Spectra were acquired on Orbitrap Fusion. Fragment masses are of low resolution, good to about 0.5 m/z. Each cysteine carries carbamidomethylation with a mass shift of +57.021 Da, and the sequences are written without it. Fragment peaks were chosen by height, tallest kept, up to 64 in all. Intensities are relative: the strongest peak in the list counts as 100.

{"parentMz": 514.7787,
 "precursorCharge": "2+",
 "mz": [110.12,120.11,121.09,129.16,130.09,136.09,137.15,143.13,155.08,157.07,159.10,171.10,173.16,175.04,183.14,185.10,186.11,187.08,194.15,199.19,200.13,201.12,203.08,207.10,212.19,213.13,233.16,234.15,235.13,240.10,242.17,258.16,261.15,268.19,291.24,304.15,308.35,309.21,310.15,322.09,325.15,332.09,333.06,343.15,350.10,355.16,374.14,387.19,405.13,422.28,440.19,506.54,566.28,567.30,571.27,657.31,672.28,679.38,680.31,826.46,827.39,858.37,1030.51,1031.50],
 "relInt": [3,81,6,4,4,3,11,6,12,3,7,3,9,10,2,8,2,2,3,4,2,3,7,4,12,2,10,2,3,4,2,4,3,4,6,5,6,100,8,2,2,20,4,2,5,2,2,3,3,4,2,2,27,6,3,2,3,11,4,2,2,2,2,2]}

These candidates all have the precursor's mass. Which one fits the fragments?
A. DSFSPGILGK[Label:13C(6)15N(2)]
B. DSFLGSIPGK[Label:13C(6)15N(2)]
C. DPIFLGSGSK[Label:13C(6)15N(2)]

Option B. The b and y ion matches total 7 for A, 9 for B and 3 for C.

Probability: 0.99
Labelled peaks: 120.11 (imm. F), 137.15 (y1-18), 155.08 (y1), 175.04 (a2), 185.10 (b2-18), 194.15 (y2-18), 203.08 (b2), 212.19 (y2), 291.24 (y3-18), 309.21 (y3), 322.09 (a3), 332.09 (b3-18), 350.10 (b3), 422.28 (y4), 566.28 (y6), 567.30 (y6+i), 679.38 (y7), 680.31 (y7+i)